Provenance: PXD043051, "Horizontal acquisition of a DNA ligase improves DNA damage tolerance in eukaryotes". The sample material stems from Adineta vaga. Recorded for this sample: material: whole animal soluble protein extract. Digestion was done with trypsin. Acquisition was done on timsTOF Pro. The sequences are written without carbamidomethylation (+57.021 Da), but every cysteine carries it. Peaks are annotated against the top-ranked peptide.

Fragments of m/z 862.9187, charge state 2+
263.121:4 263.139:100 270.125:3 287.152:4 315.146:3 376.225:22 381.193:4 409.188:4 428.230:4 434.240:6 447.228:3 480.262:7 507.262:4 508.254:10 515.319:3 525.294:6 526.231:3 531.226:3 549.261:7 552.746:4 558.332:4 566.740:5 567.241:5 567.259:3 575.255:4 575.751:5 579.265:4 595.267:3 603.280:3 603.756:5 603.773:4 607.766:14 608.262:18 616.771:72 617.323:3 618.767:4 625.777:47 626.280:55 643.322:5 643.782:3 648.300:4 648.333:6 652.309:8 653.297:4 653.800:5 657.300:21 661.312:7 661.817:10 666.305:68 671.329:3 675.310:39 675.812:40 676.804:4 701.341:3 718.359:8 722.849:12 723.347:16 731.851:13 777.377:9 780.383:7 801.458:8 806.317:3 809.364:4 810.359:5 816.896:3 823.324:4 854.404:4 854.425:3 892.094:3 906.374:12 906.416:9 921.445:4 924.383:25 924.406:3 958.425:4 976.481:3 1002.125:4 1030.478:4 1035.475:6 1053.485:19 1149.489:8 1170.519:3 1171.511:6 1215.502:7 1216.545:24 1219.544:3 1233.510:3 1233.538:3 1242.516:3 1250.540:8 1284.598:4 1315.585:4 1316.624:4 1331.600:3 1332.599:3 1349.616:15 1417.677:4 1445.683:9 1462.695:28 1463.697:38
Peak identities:
ion	m/z
y2 +PF	263.139
y3 +I	376.225
y8	801.458
b2 +QW	315.146
b3 +I	428.230
b6 +DEH	809.364
b7 +D	924.383
b10 +PGA	1149.489
b10^2	575.255
b11 +T	1250.540
b11^2	625.777
b12 +V	1349.616
b12^2	675.310
b13 +I	1462.695
b13^2	731.851
b14^2 +P	780.383
y5-18	558.332
b4-17	526.231
b7-18	906.374
b9-17^2	531.226
b10-17^2	566.740
b11-17	1233.510
b11-18^2	616.771
b12-18	1331.600
b12-17	1332.599
b12-18^2	666.305
b13-17	1445.683
b13-18^2	722.849
b13-17^2	723.347
a2	287.152
prec-17^2	854.404
b10-17^2+i	567.241
b10^2+i	575.751
b11^2+i	626.280
b12^2+i	675.812
b13+i	1463.697
Call: QWIDEHDPGATVIPF [99%]
PTMs: none | Elemental formula: C80H113N19O24 | Precursor mass error: +1.3 ppm | Matched intensity: 65% | Neutral mass: 1723.823 Da | Peptide ends: one end was not made by the enzyme | Stretches of unproven order: Q1-W2, D4-H6, P8-A10